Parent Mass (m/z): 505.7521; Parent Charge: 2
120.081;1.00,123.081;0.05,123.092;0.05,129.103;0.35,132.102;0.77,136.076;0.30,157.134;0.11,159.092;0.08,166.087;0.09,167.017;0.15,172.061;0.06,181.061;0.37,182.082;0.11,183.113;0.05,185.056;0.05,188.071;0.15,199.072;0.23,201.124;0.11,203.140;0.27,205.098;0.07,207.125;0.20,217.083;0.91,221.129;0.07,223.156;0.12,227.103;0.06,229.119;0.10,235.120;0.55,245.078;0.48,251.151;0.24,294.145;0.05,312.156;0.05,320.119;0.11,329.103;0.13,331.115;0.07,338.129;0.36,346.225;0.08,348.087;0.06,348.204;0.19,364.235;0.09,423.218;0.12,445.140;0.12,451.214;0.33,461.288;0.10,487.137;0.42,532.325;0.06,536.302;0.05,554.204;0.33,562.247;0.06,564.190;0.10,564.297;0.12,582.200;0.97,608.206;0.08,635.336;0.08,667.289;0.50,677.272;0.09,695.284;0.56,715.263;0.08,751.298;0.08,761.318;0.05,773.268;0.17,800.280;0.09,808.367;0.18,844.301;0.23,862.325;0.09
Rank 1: DECPHLIAL
Estimated confidence: 99%
Elemental formula: C44H71N11O14S | Monoisotopic mass: 1009.4903 Da | Mass error: -0.6 ppm | Precursor neutral mass: 1009.490 Da | Residues whose order the peaks leave open: D1-E2
Peak identities: [(132.10, "y1"), (203.14, "y2"), (217.08, "a2"), (245.08, "b2"), (338.13, "internal CPH"), (348.09, "b3"), (348.20, "internal PHL"), (364.24, "internal HLI"), (445.14, "b4"), (451.21, "internal CPHL"), (461.29, "internal PHLI"), (532.33, "internal PHLIA"), (554.20, "a5"), (564.19, "b5-H2O"), (582.20, "b5"), (667.29, "a6"), (677.27, "b6-H2O"), (695.28, "b6"), (808.37, "b7")]

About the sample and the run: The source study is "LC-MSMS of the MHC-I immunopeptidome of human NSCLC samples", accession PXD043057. Species of origin: Homo sapiens. Conditions of this sample: material: lung tumor tissue; clinical group: non-small cell lung carcinoma; extract: MHC class I immunoprecipitation (W6/32), eluted peptides. No enzymatic digestion preceded the measurement of these peptides. The experiment used orbitrap as its mass spectrometer.